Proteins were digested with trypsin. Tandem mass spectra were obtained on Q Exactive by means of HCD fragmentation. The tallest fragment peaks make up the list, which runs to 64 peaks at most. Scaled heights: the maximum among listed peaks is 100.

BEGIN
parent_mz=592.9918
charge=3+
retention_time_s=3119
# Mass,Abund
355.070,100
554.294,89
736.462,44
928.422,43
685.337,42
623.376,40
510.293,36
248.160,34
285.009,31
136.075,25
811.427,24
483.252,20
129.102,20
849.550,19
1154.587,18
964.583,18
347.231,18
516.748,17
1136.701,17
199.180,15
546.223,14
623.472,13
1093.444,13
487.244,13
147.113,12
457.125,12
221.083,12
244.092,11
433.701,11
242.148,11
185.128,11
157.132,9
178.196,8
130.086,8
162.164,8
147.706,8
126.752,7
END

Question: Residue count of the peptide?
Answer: A total of 16 residues.

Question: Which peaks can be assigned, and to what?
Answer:
- y1, 147.113
- y2, 248.160
- y3, 347.231
- y4, 510.293
- y5, 623.376
- y6, 736.462
- y7, 849.550
- y8, 964.583
- b5, 483.252
- b6, 554.294
- b7, 685.337
- b9, 928.422
- b11, 1154.587
- y1-H2O, 129.102
- y1-NH3, 130.086
- internal QD, 244.092
- Y immonium, 136.075

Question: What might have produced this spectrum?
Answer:
#1 KPDAAAMQDLLIYVTK, 0.99

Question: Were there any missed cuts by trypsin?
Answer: The peptide contains none.

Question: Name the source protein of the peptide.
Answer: Hydroxylamine reductase (hcp, E6MEI8, Pseudoramibacter alactolyticus), residues 30 to 45.